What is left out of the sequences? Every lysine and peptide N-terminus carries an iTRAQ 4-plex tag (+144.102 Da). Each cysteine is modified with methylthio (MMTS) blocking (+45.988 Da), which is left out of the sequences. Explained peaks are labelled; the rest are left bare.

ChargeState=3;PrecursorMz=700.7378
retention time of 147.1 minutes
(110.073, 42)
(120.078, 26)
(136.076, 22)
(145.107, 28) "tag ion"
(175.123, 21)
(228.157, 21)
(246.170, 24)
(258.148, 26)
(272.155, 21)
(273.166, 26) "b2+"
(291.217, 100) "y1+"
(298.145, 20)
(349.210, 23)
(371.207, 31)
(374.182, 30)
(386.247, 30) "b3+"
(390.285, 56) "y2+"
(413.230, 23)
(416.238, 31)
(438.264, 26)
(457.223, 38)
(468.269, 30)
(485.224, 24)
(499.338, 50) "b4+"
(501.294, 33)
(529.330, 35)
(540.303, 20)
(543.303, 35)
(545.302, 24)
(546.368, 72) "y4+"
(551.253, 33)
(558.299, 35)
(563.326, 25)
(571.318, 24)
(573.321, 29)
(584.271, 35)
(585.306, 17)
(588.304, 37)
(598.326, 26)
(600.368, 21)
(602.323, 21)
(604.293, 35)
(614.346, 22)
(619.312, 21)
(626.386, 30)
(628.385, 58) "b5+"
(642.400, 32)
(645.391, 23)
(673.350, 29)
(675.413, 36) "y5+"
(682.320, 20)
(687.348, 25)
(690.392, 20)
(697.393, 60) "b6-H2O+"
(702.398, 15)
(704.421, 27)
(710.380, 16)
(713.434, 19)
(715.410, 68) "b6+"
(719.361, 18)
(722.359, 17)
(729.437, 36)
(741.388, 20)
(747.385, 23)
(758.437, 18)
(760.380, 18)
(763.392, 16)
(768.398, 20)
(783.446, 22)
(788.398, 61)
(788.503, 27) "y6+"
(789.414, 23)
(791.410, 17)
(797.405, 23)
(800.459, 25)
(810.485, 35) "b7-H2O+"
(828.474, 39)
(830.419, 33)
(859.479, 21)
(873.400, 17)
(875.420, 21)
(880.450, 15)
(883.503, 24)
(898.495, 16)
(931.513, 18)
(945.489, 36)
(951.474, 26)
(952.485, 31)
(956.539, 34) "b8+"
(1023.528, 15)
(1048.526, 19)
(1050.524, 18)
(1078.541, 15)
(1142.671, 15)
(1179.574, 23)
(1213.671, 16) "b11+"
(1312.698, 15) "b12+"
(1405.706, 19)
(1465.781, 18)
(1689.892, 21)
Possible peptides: {"GALLESIQEGAVLEGVVK": "very high"}
Molecular formula: C88[13C]6H162N22[15N]2O29
Share of listed intensity explained: 25%
Cleavages seen: 12 of 17
Source protein: 30S ribosomal protein S1 (DN052_02460, A0A2W1K5E4)
Protein positions: 192-209
Species: Acidithiobacillus ferrooxidans
Measured neutral mass: 2099.192 Da
Order not fixed by the main ion series: G1-A2, I7-Q8, E9-A11, G15-V16

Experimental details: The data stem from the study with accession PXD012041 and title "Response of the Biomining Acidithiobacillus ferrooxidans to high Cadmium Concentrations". Source species: Acidithiobacillus ferrooxidans ATCC 53993. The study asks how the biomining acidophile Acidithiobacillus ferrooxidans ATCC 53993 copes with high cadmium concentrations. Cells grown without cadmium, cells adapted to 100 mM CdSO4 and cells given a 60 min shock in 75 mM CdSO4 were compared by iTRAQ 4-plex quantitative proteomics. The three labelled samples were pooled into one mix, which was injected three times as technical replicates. Sample details: strain: ATCC 53993; material: cells; itraq mix: control (114), adapted to 100 mM CdSO4 (115), 60 min shock in 75 mM CdSO4 (116). For digestion, trypsin was used. What were the spectra measured on? TripleTOF 5600.